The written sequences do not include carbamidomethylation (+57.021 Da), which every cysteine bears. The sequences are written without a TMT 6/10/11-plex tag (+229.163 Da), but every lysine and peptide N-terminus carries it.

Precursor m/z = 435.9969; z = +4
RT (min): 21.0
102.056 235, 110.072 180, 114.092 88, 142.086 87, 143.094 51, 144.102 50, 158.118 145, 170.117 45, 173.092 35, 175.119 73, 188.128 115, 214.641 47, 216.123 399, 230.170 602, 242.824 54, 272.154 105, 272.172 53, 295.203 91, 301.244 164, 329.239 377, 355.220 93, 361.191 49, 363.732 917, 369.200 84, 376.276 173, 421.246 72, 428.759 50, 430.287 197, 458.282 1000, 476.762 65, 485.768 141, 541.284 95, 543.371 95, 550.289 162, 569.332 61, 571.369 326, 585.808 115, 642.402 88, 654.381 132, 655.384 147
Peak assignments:
102.056 imm(E)
110.072 imm(H)
230.170 intact tag
242.824 y4+++
295.203 y3++
301.244 a1
329.239 b1
355.220 y4-NH3++
363.732 y4++
376.276 y1
421.246 y5++
430.287 a2
458.282 b2
476.762 y6-H2O++
485.768 y6++
541.284 y7-H2O++
543.371 a3
550.289 y7++
571.369 b3
585.808 y8++
642.402 b4
Best match: VELAEEDHGRK
Match confidence: 99%
Other contenders: none in contention
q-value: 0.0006; From protein: Serine/threonine-protein kinase WNK2 (Wnk2, Q3UH66); Taxon: Mus musculus; Observed mass: 1739.958 Da; Residues whose order the peaks leave open: G9-R10

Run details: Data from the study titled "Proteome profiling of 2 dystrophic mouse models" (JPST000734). Sample organism: Mus musculus. Sample details: strain: C57BL/6 background; material: tibialis anterior muscle; health: mixed: healthy and Duchenne muscular dystrophy models; time: 16 weeks of age; multiplexed genotypes: wild type, mdx, mdx52 (3 mice each); fraction: IEF fraction 72. The proteins had been digested by trypsin. Setup: Q Exactive, HCD.